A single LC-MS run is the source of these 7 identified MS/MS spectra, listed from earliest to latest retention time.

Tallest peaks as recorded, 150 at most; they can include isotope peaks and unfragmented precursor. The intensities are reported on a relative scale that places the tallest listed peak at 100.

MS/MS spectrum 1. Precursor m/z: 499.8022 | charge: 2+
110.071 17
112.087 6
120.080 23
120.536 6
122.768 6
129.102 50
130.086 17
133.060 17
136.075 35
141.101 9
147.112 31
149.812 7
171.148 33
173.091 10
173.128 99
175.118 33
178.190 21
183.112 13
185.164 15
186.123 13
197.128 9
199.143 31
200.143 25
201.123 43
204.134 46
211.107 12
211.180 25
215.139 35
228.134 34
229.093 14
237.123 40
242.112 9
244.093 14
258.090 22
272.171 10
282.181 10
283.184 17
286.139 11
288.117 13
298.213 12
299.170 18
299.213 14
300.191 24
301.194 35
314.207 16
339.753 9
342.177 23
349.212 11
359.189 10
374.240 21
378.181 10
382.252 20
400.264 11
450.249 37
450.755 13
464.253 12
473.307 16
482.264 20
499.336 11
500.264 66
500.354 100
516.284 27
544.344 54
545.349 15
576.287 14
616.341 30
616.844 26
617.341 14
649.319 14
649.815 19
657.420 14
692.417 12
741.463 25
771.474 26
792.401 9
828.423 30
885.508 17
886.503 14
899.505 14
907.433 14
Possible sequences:
#1 INNIAVAVGK (confidence 99%)
Species: Homo sapiens
Residues whose order the peaks leave open: A7-V8
Assigned peaks: 129.102: y1-H2O; 130.086: y1-NH3; 147.112: y1; 186.123: y2-H2O; 204.134: y2; 211.107: b2-NH3; 228.134: b2; 299.170: internal NIA; 342.177: b3; 374.240: y4; 473.307: y5; 544.344: y6; 545.349: y6 13C; 771.474: y8; 885.508: y9; 886.503: y9 13C

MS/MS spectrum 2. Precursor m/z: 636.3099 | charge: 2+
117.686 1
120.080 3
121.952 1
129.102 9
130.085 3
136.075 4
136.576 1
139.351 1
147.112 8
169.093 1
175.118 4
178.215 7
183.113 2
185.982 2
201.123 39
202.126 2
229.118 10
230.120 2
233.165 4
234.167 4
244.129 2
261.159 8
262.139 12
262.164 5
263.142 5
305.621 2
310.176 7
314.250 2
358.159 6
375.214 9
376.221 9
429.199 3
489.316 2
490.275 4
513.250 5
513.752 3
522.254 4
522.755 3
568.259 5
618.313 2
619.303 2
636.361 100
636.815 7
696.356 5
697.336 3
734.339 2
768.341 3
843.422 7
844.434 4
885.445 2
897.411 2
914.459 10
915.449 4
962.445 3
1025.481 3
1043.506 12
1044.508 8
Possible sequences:
#1 DIEAFKEEYK (confidence 99%)
Species: Homo sapiens
Residues whose order the peaks leave open: D1-I2
Assigned peaks: 120.080: F immonium; 129.102: y1-H2O; 130.085: y1-NH3; 136.075: Y immonium; 147.112: y1; 201.123: a2; 202.126: a2 13C; 229.118: b2; 230.120: b2 13C; 310.176: y2; 358.159: b3; 429.199: b4; 513.250: y8-H2O^2; 513.752: y8-H2O^2 13C; 522.254: y8^2; 522.755: y8^2 13C; 568.259: y4; 696.356: y5; 843.422: y6; 914.459: y7; 962.445: b8; 1025.481: y8-H2O; 1043.506: y8; 1044.508: y8 13C

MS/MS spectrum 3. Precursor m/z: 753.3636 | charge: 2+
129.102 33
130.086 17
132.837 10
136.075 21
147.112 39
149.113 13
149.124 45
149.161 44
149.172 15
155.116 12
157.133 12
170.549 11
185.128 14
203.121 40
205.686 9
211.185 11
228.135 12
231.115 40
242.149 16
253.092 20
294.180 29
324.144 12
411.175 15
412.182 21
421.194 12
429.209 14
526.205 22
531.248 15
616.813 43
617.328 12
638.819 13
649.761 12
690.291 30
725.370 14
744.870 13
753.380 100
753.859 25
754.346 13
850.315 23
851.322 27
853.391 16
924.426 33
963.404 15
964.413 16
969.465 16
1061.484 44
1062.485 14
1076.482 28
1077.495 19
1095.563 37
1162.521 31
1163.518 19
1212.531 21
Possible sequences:
#1 VMITHC(cam)NLNEFK (confidence 99%)
Species: Homo sapiens
Residues whose order the peaks leave open: V1-M2, C6-L8, N9-E10
Assigned peaks: 129.102: y1-H2O; 130.086: y1-NH3; 147.112: y1; 203.121: a2; 231.115: b2; 294.180: y2; 531.248: y8^2; 924.426: y7; 969.465: b8; 1061.484: y8; 1062.485: y8 13C; 1162.521: y9; 1163.518: y9 13C; 1212.531: b10

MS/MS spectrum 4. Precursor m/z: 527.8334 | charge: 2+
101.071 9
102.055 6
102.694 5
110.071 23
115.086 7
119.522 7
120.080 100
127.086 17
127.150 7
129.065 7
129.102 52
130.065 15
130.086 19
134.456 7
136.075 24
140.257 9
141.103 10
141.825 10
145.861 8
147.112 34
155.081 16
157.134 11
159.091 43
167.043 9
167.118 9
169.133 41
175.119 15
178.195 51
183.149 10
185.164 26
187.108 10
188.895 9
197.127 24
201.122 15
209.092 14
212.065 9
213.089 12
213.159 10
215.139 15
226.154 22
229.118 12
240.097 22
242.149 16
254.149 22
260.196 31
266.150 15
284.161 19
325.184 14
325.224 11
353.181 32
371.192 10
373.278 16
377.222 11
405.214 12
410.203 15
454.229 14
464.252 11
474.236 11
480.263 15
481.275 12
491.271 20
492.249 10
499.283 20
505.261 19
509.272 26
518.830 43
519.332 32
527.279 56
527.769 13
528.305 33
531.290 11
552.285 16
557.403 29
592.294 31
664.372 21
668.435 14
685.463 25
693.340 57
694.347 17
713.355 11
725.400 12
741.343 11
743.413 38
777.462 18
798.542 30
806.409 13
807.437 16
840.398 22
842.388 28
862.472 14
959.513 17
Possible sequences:
#1 QQLQALLLK (confidence 99%)
Species: Homo sapiens
Residues whose order the peaks leave open: A5-L6
Assigned peaks: 101.071: a1; 129.102: y1-H2O; 130.086: y1-NH3; 147.112: y1; 240.097: b2-NH3; 260.196: y2; 353.181: b3-NH3; 373.278: y3; 480.263: b4-H2O; 518.830: p-H2O^2; 519.332: p-H2O^2 13C; 552.285: b5-NH3; 557.403: y5; 664.372: b6-H2O; 668.435: y6-NH3; 685.463: y6; 777.462: b7-H2O; 798.542: y7

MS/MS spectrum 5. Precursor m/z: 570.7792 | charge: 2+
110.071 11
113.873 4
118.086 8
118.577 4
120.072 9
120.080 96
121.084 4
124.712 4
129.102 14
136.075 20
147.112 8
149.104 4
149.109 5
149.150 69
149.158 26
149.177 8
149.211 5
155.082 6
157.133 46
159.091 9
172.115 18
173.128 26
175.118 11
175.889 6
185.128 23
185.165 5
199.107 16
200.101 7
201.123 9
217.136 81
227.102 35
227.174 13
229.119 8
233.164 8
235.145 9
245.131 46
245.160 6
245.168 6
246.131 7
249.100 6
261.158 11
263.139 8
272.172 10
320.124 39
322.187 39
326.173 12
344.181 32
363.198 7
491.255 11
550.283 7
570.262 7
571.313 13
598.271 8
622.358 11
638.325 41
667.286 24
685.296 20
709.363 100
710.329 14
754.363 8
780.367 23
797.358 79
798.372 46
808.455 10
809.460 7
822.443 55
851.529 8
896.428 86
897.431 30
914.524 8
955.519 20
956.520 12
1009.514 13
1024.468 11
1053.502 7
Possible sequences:
#1 MLVSC(cam)IDFR (confidence 99%)
Species: Homo sapiens
Residues whose order the peaks leave open: C5-D7
Assigned peaks: 120.080: F immonium; 121.084: F immonium 13C; 175.118: y1; 217.136: a2; 245.131: b2; 322.187: y2; 710.329: y5; 797.358: y6; 896.428: y7; 897.431: y7 13C; 1009.514: y8

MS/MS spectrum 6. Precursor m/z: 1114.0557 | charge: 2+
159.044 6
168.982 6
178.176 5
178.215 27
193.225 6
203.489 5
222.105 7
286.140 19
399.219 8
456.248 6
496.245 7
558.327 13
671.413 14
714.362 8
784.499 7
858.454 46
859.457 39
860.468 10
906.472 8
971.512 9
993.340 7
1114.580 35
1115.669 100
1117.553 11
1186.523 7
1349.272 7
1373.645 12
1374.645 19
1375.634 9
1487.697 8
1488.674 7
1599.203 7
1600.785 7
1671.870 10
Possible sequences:
#1 DGLLDLNIANAGSDPKDLEEK (confidence 90%)
Species: Homo sapiens
Residues whose order the peaks leave open: D1-L3, D5-L6, N7-I8, A9-A11, G12-D14, P15-K21
Assigned peaks: 286.140: b3; 399.219: b4; 456.248: internal LDLN; 496.245: b5-H2O; 858.454: y7; 859.457: y7 13C; 860.468: y7 13C2; 1117.553: y10; 1373.645: y13; 1374.645: y13 13C; 1600.785: y15

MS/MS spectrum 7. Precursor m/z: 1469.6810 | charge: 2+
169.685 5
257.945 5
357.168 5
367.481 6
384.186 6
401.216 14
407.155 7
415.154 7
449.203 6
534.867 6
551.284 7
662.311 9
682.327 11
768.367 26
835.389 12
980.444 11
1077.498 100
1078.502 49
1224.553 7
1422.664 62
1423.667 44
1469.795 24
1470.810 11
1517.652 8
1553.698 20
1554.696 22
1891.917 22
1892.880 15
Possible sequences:
#1 YLGDASVEPDPLQMPTFPPDYGFPER (confidence 90%)
Species: Homo sapiens
Residues whose order the peaks leave open: Y1-D4, A5-E8, P9-D10, P11-Q13, P15-T16, P19-D20, Y21-F23, P24-R26
Assigned peaks: 384.186: y3-NH3; 401.216: y3; 449.203: b4; 551.284: internal PDPLQ; 682.327: internal PDPLQM; 768.367: y6; 835.389: b8; 980.444: y8; 1077.498: y9; 1078.502: y9 13C; 1224.553: y10; 1422.664: y12; 1423.667: y12 13C; 1553.698: y13; 1554.696: y13 13C; 1891.917: y16

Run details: The sample analysed here came from Homo sapiens. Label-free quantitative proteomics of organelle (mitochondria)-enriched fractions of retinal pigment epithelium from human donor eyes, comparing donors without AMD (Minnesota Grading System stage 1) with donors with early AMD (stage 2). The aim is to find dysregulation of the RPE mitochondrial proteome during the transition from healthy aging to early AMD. Sample conditions: material: retinal pigment epithelium, organelle-enriched fraction; clinical group: early AMD (Minnesota Grading System stage 2). Proteolysis was carried out with trypsin. Data acquired on Orbitrap Fusion Lumos.